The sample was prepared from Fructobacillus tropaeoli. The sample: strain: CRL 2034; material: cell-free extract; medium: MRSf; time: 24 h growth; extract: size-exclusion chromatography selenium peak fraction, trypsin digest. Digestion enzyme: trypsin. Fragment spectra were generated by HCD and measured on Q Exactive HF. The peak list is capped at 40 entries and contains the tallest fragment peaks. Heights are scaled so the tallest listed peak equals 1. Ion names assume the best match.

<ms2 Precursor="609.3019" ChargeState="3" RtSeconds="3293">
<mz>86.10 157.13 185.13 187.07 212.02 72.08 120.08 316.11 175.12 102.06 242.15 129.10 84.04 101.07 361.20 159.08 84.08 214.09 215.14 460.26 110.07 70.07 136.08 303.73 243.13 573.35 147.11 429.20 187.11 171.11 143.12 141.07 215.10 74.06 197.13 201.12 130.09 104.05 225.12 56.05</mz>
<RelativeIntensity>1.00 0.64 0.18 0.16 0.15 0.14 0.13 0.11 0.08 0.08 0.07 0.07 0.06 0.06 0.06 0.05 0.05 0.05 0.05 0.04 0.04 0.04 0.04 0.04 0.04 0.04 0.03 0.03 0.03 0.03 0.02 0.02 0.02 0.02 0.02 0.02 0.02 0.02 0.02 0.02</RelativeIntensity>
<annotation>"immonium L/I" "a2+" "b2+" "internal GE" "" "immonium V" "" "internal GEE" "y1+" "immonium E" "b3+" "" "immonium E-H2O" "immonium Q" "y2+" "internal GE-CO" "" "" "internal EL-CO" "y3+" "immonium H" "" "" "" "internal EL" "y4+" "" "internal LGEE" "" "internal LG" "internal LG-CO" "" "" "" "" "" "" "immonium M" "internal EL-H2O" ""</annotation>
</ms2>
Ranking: {"ALGEELQMDHELVWR": "90%"}
Modified residues: none
Chemical formula: C80H124N22O25S
Error: +0.5 ppm
Matched intensity: 80%
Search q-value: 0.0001
Protein: GMP synthase [glutamine-hydrolyzing] (guaA, A0ABN9YSB5)
Position in protein: 374-388
Observed mass: 1824.884 Da